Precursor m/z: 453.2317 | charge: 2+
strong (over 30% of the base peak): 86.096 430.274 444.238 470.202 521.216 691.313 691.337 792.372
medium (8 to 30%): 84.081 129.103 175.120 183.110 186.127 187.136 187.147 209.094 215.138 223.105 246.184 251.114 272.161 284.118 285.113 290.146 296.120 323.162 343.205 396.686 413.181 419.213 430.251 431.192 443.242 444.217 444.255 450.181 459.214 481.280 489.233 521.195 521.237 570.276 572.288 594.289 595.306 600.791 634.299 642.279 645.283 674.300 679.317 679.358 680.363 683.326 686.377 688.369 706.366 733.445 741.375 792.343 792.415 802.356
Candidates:
- LTGLAC[Carbamidomethyl]DR - very strong
Theoretical neutral mass: 904.4437 Da
Error: +5.7 ppm
Organism: Homo sapiens
Peak assignments: 86.096 -> imm L/I, 175.120 -> y1, 187.147 -> a2, 215.138 -> b2, 272.161 -> b3, 290.146 -> y2, 396.686 -> y7++, 444.217 -> precursor-H2O++, 450.181 -> y3, 521.216 -> y4, 634.299 -> y5, 674.300 -> y6-NH3, 691.313 -> y6, 792.372 -> y7

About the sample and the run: The sample comes from Homo sapiens. Experimental condition: material: induced pluripotent stem cells; strain: 32R1-P32. Protease used: trypsin. The mass spectrometer was TripleTOF 5600.